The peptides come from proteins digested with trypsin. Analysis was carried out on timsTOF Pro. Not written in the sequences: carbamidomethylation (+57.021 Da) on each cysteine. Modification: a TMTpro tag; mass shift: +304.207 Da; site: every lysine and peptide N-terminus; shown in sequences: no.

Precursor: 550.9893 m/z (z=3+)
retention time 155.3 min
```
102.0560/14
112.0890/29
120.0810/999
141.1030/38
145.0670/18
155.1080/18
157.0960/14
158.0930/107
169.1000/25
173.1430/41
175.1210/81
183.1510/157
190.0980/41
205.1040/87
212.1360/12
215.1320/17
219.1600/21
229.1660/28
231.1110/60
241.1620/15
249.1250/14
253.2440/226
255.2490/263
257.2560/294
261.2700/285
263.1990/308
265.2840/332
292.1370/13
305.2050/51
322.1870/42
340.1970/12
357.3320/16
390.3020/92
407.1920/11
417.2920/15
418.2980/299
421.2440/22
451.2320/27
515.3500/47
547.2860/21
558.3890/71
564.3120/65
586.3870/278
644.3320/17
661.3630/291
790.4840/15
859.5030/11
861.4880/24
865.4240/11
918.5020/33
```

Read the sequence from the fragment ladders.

A precursor at m/z 550.9893 with charge 3+ means a neutral mass of 1649.946 Da.

The y series is read from the C-terminus and starts from water plus a proton (19.018):
y1 175.1210: +156.1032 = R
y2 322.1870: +147.0660 = F
y3 451.2320: +129.0450 = E
y4 564.3120: +113.0800 = L/I
y5 661.3630: +97.0510 = P
y7 861.4880: +200.1250 = a gap that may be L/I + S, or T + V (this step gives no order)
y8 918.5020: +57.0140 = G
Remaining mass between the last y ion and MH+: 732.45 = a stretch that the mass alone does not identify

In the b series, reading runs from the N-terminus and begins at a proton (1.007):
b1 418.2980: +417.2907 = L/I with the terminal +304.21
b2 515.3500: +97.0520 = P
b3 586.3870: +71.0370 = A
b5 790.4840: +204.0970 = a gap that may be F + G (this step gives no order)

The complement of y 918.5020 lies 147.07 from b 586.3870: F

That gives LPAFG[200.1250 Da]PLEFR; these steps do not settle the rest. I and L are not distinguished.

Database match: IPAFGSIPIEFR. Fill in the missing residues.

200.1250: SI, 200.116 by calculation
Peptide mass: 1649.947 Da (calculated).

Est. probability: 0.99
What each peak is:
* 120.0810 = imm(F)
* 418.2980 = b1
* 661.3630 = y5
* 586.3870 = b3
* 158.0930 = y1-17
* 390.3020 = a1
* 175.1210 = y1
* 558.3890 = a3
* 564.3120 = y4
* 515.3500 = b2
* 322.1870 = y2
* 918.5020 = y8
* 451.2320 = y3
* 861.4880 = y7
* 547.2860 = y4-17
* 644.3320 = y5-17
* 790.4840 = b5
* 102.0560 = imm(E)
* 859.5030 = b6-18